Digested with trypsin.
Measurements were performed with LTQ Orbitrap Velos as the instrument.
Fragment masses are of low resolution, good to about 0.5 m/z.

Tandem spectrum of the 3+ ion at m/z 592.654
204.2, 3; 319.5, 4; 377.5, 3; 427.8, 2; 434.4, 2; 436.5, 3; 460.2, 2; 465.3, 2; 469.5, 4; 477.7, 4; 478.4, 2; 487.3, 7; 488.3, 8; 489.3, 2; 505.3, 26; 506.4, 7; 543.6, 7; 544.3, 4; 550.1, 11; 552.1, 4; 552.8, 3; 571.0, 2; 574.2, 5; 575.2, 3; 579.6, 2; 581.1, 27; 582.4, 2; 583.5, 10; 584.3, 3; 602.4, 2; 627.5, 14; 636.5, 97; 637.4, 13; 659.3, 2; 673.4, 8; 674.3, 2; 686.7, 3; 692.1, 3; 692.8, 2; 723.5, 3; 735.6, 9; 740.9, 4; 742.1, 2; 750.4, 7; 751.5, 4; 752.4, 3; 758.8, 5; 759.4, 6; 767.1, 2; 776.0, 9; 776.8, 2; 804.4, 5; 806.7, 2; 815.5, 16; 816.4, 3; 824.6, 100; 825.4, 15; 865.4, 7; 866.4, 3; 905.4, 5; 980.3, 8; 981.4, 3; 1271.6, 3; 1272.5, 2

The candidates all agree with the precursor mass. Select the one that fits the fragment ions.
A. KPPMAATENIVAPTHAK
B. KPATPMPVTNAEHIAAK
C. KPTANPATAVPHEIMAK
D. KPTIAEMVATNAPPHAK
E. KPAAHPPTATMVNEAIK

E (KPAAHPPTATMVNEAIK). b and y ion matches: 4 for A, 6 for B, 5 for C, 3 for D and 19 for E.

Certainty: 0.99
Assignments:
460.2 y4
574.2 y5
673.4 y6
804.4 y7
905.4 y8
1271.6 y12
636.5 y12++
776.0 y15++
824.6 y16++
550.1 y16+++
505.3 b5
602.4 b6
723.5 b14++
758.8 b15++
627.5 y12-H2O++
477.7 b10-H2O++
815.5 b16++ or y16-H2O++
506.4 b5 iso1
674.3 y6 iso1
1272.5 y12 iso1